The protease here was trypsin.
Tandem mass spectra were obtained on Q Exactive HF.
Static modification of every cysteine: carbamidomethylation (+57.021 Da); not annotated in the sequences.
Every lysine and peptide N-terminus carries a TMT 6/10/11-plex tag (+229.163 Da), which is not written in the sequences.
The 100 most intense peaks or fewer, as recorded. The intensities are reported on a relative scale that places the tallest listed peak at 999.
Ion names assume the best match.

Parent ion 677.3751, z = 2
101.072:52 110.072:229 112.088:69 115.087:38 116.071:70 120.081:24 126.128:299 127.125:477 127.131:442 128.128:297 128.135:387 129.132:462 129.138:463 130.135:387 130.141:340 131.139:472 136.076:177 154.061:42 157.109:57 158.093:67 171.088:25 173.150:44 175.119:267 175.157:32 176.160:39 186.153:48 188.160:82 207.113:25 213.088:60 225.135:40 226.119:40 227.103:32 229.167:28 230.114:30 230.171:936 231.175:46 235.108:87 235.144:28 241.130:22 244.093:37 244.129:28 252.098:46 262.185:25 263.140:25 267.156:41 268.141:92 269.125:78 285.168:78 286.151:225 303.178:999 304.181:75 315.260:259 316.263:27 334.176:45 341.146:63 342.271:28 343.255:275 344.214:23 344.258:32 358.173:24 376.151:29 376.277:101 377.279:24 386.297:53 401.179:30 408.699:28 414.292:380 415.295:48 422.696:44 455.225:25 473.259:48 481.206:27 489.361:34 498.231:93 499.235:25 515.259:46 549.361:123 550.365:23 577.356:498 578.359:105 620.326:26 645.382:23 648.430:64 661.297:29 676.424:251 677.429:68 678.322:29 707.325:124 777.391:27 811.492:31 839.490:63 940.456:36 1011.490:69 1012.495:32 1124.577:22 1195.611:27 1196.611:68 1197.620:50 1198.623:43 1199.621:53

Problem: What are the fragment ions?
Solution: 175.119 = y1 | 303.178 = y2 | 515.259 = y4 | 777.391 = y6 | 940.456 = y7 | 1011.490 = y8 | 343.255 = b1 | 414.292 = b2 | 577.356 = b3 | 839.490 = b5 | 157.109 = y1-H2O | 158.093 = y1-NH3 | 285.168 = y2-H2O | 286.151 = y2-NH3 | 401.179 = y3-NH3 | 498.231 = y4-NH3 | 661.297 = y5-NH3 | 315.260 = a1 | 386.297 = a2 | 549.361 = a3 | 811.492 = a5 | 207.113 = internal AY-CO | 213.088 = internal PD | 235.108 = internal AY | 235.144 = internal YV-CO | 244.093 = internal DQ | 263.140 = internal YV | 334.176 = internal AYV | 341.146 = internal PDQ | 376.151 = internal YPD | 101.072 = imm. Q | 112.088 = imm. R-NH3 | 136.076 = imm. Y | 230.171 = intact tag | 126.128 = reporter ion | 127.125 = reporter ion | 127.131 = reporter ion | 128.128 = reporter ion | 128.135 = reporter ion | 129.132 = reporter ion | 129.138 = reporter ion | 130.135 = reporter ion | 130.141 = reporter ion | 131.139 = reporter ion | 231.175 = intact tag+i | 304.181 = y2+i | 316.263 = a1+i | 344.258 = b1+i | 415.295 = b2+i | 499.235 = y4-NH3+i | 550.365 = a3+i | 578.359 = b3+i | 1012.495 = y8+i

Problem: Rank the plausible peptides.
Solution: IAYVYPDQR, 99%

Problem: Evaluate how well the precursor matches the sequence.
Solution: The theoretical m/z is 677.3718, which gives an error of +4.8 ppm.

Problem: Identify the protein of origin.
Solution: Histone-lysine N-methyltransferase SETD7 (Setd7, Q8VHL1), residues 144 to 152.

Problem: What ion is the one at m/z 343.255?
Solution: The signal at m/z 343.255 is annotated b1: the first residue (I), charge 1+.

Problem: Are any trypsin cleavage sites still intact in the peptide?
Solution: No site was missed.